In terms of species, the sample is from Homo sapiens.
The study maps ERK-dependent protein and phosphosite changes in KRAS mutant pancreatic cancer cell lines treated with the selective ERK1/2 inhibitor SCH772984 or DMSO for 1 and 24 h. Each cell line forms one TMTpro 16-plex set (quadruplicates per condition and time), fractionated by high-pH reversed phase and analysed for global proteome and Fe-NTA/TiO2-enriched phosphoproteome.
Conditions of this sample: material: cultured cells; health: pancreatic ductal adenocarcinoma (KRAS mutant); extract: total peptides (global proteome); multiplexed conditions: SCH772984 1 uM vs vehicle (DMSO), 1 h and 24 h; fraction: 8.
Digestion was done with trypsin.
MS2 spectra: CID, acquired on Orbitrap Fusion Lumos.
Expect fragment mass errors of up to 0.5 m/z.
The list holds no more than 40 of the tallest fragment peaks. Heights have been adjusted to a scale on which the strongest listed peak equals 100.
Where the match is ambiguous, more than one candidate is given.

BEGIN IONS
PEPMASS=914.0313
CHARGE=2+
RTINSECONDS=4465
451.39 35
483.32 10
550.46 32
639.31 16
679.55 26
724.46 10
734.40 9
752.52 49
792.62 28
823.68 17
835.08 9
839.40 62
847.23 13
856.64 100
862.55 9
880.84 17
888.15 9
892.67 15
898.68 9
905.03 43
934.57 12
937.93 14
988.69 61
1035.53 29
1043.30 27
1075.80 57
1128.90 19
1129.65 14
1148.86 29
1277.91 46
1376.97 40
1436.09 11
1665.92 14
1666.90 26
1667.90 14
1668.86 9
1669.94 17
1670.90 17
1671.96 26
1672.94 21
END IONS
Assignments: y1 = 451.39, y2 = 550.46, y3 = 679.55, y4 = 792.62, y6 = 988.69, y7 = 1075.80, y10 = 1436.09, b3 = 639.31, b4 = 752.52, b5 = 839.40, b7 = 1035.53, b8 = 1148.86, b9 = 1277.91, b10 = 1376.97, b4-H2O = 734.40, a4 = 724.46, p-H2O(2+) = 905.03
Possible identities: {"[+304.2071]-SC[+57.0215]SISPVLEVK[+304.2071]": 0.99}
Mods: a TMTpro tag on the N-terminus, carbamidomethylation on C2 and a TMTpro tag on K11
Molecular formula: C68[13C]14H141N15[15N]4O24S
Theoretical neutral mass: 1826.0469 Da
Precursor mass error: +0.6 ppm
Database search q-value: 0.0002
Source protein: SH3 domain-binding protein 4 (SH3BP4, Q9P0V3)
Species: Homo sapiens